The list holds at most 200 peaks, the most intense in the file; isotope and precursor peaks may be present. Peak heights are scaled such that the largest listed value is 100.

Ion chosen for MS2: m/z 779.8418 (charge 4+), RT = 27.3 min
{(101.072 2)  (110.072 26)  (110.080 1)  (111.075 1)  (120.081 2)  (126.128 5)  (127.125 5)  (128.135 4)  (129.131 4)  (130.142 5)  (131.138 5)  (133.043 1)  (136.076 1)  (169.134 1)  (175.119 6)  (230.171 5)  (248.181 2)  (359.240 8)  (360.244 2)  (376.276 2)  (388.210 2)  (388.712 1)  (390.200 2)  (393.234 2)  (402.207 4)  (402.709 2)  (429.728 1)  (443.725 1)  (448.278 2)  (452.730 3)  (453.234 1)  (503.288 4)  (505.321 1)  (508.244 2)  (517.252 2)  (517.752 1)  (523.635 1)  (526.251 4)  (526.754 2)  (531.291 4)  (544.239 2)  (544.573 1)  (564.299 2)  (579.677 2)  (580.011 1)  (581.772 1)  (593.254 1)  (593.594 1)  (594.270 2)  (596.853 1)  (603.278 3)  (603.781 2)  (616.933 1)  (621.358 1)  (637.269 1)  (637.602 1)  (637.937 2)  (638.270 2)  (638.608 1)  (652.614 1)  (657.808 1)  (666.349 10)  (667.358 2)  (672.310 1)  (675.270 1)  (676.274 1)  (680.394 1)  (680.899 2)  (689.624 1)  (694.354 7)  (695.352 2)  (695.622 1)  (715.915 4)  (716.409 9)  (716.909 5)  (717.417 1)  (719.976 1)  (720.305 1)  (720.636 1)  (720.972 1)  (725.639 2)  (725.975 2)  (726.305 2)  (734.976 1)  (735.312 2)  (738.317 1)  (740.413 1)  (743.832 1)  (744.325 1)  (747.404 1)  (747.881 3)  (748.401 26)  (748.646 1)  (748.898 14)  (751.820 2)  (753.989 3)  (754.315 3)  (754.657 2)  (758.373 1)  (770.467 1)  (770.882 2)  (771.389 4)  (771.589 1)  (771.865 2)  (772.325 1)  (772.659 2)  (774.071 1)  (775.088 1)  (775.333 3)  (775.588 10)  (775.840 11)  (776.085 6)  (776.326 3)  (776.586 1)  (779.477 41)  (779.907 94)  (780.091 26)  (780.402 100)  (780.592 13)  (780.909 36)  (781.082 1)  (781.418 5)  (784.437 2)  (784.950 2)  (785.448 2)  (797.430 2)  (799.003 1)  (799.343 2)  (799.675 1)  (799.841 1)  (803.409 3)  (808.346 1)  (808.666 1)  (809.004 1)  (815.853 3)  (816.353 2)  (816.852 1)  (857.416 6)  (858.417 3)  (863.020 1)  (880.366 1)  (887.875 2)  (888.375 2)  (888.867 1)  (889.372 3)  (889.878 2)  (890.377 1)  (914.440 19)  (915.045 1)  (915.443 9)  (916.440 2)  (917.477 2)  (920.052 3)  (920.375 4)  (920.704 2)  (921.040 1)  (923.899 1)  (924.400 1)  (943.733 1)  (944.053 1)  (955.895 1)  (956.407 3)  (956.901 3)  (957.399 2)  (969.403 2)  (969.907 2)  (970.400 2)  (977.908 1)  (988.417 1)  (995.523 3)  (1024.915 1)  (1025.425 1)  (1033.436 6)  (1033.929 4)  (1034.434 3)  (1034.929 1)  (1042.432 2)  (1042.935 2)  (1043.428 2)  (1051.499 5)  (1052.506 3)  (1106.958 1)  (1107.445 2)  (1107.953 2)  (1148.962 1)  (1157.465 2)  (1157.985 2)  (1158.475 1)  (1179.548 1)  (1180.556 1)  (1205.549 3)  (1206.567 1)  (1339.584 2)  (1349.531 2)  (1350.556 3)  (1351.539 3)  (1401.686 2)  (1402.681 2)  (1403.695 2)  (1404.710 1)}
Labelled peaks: y1 +R 175.119 | y3 +AL 359.240 | y5 +GD 531.291 | y6 +Y 694.354 | y7 +Y 857.416 | y8 +G 914.440 | y9 +H 1051.499 | y9^2+ 526.251 | y10 +Q 1179.548 | y11 +C[Carbamidomethyl] 1339.584 | y12^2+ +F 743.832 | y14^2+ +C[Carbamidomethyl]Q 887.875 | y15^2+ +H 956.407 | y15^3+ 637.937 | y17^2+ +GD 1042.432 | y18^2+ +E 1106.958 | y19^2+ +T 1157.465 | b1 +[TMT6plex]-C[Carbamidomethyl] 390.200 | b2 +L 503.288 | b3 +Y 666.349 | b4 +H 803.409 | b4^2+ 402.207 | b5^2+ +T 452.730 | b6^2+ +E 517.252 | b8 +GD 1205.549 | b8^2+ 603.278 | b10^2+ +HC[Carbamidomethyl] 751.820 | b11^2+ +Q 815.853 | b11^3+ 544.239 | b12^3+ +F 593.254 | b13^2+ +C[Carbamidomethyl] 969.403 | b14^2+ +Q 1033.436 | b15^3+ +H 734.976 | b16^3+ +G 753.989 | b17^3+ +Y 808.346 | b20^3+ +YGD 920.052 | b21^3+ +A 943.733 | y10-17^2+ 581.772 | y13-17^2+ 799.343 | y19-17^2+ 1148.962 | b5-18^2+ 443.725 | b6-18^2+ 508.244 | b8-18^2+ 594.270 | b14-17^2+ 1024.915 | parent-18^4+ 775.333 | parent-17^4+ 775.588 | imm(Q) 101.072 | imm(H) 110.072 | imm(F) 120.081 | imm(C(cam)) 133.043 | imm(Y) 136.076 | intact tag 230.171 | reporter 126.128 | reporter 127.125 | reporter 128.135 | reporter 129.131 | reporter 130.142 | reporter 131.138 | imm(H) isotope 111.075 | y3 isotope 360.244 | b4^2+ isotope 402.709 | b5^2+ isotope 453.234 | b6^2+ isotope 517.752 | y9^2+ isotope 526.754 | b11^3+ isotope 544.573 | b12^3+ isotope 593.594 | b8^2+ isotope 603.781 | y15^3+ isotope 638.270 | y15^3+ 2nd isotope 638.608 | b3 isotope 667.358 | y6 isotope 695.352 | b15^3+ isotope 735.312 | parent-17^4+ isotope 775.840 | parent-17^4+ 2nd isotope 776.085 | y13-17^2+ isotope 799.841 | b11^2+ isotope 816.353 | b11^2+ 2nd isotope 816.852 | y7 isotope 858.417 | y14^2+ isotope 888.375 | y8 isotope 915.443 | y8 2nd isotope 916.440 | y15^2+ isotope 956.901 | y15^2+ 2nd isotope 957.399 | b13^2+ isotope 969.907 | b13^2+ 2nd isotope 970.400 | b14-17^2+ isotope 1025.425 | b14^2+ isotope 1033.929 | b14^2+ 2nd isotope 1034.434 | b14^2+ 3rd isotope 1034.929 | y17^2+ isotope 1042.935 | y17^2+ 2nd isotope 1043.428 | y9 isotope 1052.506 | y10 isotope 1180.556
Possible sequences:
1) [TMT6plex]-C[Carbamidomethyl]LYHTEGDHC[Carbamidomethyl]QFC[Carbamidomethyl]QHGYYGDALR (confidence 99%)
Modified residues: a TMT 6/10/11-plex tag on the N-terminus, carbamidomethylation on C1, carbamidomethylation on C10 and carbamidomethylation on C13
Chemical formula: C131[13C]4H191N38[15N]O41S3
Precursor mass error: +1.8 ppm
Share of listed intensity explained: 37%
Backbone bonds with an ion: 20 of 22
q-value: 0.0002
Protein match: Laminin subunit beta-1 (Lamb1, A0A8I5ZQ25)
Position in protein: 1048-1070
Observed mass: 3115.338 Da

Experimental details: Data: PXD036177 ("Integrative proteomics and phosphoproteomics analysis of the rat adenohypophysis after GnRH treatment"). Sample source (organism): Rattus norvegicus. Recorded for this sample: material: adenohypophysis; multiplexed conditions: negative control and GnRH (gonadorelin) treated. The protease here was trypsin. Setup: Q Exactive HF, HCD.